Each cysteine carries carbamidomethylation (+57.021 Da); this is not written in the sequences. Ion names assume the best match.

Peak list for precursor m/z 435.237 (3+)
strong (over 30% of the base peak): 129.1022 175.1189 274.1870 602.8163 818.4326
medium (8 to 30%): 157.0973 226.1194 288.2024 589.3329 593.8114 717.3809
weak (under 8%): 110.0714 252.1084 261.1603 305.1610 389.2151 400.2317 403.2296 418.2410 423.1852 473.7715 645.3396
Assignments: 175.1189: y1 +R; 274.1870: y2 +V; 389.2151: y3 +D; 589.3329: y5 +SI; 717.3809: y6 +Q; 818.4326: y7 +T; 473.7715: y8^2 +K; 602.8163: y11^2 +GSN; 157.0973: b2 +VG; 593.8114: y11-18^2; 226.1194: b3-18; 129.1022: a2
Best hit: VGSNKTQSIDVR 0.99
Elemental formula: C53H94N18O20
Matched intensity: 86%
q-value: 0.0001
Source protein: Transcriptional regulator FleQ (fleQ, Q88ET0)
Protein positions: 270-281
Protein's organism: Pseudomonas putida
Observed mass: 1302.689 Da
Order taken from the database: S3-N4, S8-I9

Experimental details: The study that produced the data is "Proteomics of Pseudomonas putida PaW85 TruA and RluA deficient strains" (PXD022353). The sample under study is from Pseudomonas putida KT2440. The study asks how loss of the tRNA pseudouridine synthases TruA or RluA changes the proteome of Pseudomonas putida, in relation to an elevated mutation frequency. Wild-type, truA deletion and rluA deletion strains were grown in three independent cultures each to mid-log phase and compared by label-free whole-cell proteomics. Proteolytic enzyme: trypsin. The instrument used was LTQ Orbitrap XL.